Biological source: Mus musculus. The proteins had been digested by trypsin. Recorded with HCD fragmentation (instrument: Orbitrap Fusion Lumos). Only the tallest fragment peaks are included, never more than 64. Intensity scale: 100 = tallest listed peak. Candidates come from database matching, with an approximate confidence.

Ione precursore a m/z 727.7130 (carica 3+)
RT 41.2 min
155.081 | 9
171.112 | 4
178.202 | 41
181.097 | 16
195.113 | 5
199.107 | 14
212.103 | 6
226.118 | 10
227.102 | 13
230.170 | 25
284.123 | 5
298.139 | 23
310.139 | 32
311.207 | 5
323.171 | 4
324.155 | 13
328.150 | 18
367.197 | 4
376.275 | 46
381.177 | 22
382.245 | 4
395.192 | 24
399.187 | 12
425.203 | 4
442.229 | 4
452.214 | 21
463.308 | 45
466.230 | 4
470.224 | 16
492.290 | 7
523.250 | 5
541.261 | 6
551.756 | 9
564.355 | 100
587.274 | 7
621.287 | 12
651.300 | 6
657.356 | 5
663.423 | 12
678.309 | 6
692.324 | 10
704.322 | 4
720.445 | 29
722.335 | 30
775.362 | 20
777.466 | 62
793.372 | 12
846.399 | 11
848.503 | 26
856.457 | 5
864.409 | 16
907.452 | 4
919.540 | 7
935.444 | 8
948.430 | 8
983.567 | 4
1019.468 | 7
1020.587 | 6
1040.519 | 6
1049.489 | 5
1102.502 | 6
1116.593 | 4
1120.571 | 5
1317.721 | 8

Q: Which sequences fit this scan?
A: AAPTEPPEAPEATAAGGVTSK[+229.1629], probability 99%

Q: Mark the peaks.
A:
* 564.355 = y3
* 777.466 = y6
* 376.275 = y1
* 463.308 = y2
* 310.139 = int. PTE-H2O
* 720.445 = y5
* 848.503 = y7
* 230.170 = intact tag
* 395.192 = int. PPEA
* 298.139 = int. PEA
* 452.214 = b5-H2O
* 775.362 = b8-H2O
* 328.150 = int. PTE
* 470.224 = b5
* 181.097 = int. PT-H2O
* 864.409 = b9
* 199.107 = int. PT
* 324.155 = int. EPP
* 227.102 = int. EP
* 621.287 = int. PPEAPE
* 399.187 = int. APTE
* 663.423 = y4
* 793.372 = b8
* 846.399 = b9-H2O
* 1317.721 = y12
* 919.540 = y8
* 651.300 = int. PTEPPE
* 1020.587 = y9
* 541.261 = int. PEATAA
* 195.113 = int. PP
* 856.457 = y16^2+
* 323.171 = b4-H2O
* 442.229 = a5
* 425.203 = int. PTEP
* 171.112 = int. PT-CO

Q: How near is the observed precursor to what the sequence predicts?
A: From the calculated m/z, 727.7127, an error of +0.4 ppm follows.